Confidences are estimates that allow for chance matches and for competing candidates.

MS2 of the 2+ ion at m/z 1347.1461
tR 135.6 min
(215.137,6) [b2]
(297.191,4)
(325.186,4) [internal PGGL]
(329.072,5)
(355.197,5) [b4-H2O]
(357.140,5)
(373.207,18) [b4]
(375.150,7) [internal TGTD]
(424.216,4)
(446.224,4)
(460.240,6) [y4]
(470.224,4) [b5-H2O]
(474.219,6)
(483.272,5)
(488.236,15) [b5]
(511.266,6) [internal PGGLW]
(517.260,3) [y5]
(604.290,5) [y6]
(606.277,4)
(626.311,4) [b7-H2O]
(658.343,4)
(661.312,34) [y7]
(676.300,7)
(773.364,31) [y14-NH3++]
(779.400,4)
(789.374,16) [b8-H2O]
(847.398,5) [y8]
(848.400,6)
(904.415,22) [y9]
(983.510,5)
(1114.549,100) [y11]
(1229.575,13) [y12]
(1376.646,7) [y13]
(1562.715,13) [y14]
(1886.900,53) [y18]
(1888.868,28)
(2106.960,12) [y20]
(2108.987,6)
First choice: LTGTDVGYPGGLWFDPLGWGSGSPEK - near certain
Molecular formula: C125H177N29O38
Calculated mass: 2692.2809 Da
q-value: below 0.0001
Neutral mass: 2692.278 Da
Order not shown by the fragments: L1-T2, G3-T4, G7-Y8, P9-L12, P16-L17, S23-K26

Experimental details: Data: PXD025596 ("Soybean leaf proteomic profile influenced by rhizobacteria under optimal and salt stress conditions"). Organism of origin: Glycine max. Soybean seeds were inoculated with the rhizobacteria Rhizobium sp. SL42, Hydrogenophaga sp. SL48, or both, with or without Bradyrhizobium japonicum, and grown under optimal or 150 mM NaCl conditions. Leaf proteomes were compared between inoculated and control plants to study growth promotion and salt stress responses. Sample details: material: leaf; setting: growth chamber, vermiculite; time: 28 days after planting. Cleaved with trypsin. Acquisition instrument: Q Exactive HF.